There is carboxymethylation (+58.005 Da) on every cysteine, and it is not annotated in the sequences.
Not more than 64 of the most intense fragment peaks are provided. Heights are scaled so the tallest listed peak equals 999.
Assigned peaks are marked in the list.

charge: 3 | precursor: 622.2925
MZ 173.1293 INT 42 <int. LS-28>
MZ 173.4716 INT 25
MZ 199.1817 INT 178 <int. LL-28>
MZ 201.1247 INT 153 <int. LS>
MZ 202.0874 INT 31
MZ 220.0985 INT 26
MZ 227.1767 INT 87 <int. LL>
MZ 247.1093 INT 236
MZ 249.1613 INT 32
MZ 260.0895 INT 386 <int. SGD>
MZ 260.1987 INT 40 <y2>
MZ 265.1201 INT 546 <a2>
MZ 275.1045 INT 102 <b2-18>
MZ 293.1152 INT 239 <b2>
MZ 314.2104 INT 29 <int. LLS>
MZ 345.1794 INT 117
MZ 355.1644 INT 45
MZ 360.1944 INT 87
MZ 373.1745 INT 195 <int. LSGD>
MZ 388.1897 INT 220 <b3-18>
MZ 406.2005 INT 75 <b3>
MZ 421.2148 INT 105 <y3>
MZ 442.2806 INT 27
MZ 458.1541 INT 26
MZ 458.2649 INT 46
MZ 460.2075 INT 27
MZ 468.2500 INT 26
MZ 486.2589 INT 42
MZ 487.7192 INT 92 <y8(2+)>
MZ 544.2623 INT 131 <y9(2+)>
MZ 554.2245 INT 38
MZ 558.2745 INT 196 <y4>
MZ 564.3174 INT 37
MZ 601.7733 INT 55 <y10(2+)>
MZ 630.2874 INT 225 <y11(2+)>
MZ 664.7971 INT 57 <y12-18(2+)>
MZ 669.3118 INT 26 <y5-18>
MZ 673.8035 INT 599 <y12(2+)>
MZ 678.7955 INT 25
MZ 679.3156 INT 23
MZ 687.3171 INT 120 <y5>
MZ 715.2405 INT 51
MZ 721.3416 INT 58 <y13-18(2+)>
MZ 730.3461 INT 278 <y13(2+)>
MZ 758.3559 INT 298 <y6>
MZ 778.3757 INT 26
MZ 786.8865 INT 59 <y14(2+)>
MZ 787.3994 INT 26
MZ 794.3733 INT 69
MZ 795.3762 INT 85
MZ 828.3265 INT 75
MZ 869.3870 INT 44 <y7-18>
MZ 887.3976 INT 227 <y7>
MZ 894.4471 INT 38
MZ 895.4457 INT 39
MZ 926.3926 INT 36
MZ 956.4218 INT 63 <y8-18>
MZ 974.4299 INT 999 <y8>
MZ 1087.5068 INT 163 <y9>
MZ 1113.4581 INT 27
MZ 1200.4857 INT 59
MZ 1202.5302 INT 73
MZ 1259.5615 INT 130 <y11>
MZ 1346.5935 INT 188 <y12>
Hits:
1. EYLLSGDISEAEHCLK - 99%
Calculated mass: 1863.8560 Da | Error: -0.2 ppm | Intensity explained: 81% | Bond coverage: 13 of 15 | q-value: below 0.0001 | Source protein: Programmed cell death protein 4 (Pdcd4, Q61823) | Location: 337-352 | Taxon: Mus musculus | Order not shown by the fragments: E1-Y2, L15-K16

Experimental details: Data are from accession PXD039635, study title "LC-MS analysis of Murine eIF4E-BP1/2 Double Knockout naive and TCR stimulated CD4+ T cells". The biological material was derived from Mus musculus. Sorted naive CD4+ T cells lysed in RIPA, run into a stacking gel band, reduced, alkylated, trypsin digested; nanoLC (C18, 3 h gradient) on Orbitrap Fusion, HCD. Recorded for this sample: material: CD4+ T cells. Digestion was done with trypsin. Spectra from Orbitrap Fusion.